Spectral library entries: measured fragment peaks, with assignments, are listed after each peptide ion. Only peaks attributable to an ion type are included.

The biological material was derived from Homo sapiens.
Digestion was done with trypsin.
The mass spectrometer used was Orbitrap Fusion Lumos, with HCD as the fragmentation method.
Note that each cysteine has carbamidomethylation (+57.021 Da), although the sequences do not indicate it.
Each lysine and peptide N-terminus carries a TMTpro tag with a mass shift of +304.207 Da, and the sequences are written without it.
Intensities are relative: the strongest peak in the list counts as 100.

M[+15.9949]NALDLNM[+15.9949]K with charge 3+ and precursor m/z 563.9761
201.123: 17 [int. LD-CO]
229.118: 11 [int. LD]
267.682: 12 [y2-CH4SO^2+]
299.681: 7 [y2^2+]
305.214: 27 [tag ion]
356.703: 8 [y3^2+]
451.320: 95 [y1]
452.250: 28 [b1]
502.295: 12 [b2-CH4SO]
534.357: 28 [y2-CH4SO]
566.293: 100 [b2]
573.332: 21 [b3-CH4SO]
598.356: 28 [y2]
609.335: 14 [a3]
637.330: 71 [b3]
648.400: 26 [y3-CH4SO]
686.416: 9 [b4-CH4SO]
695.372: 11 [y3-NH3]
712.398: 23 [y3]
750.414: 15 [b4]
801.443: 46 [b5-CH4SO]
865.441: 72 [b5]
876.511: 8 [y5-CH4SO]
ID confidence: very high, 99%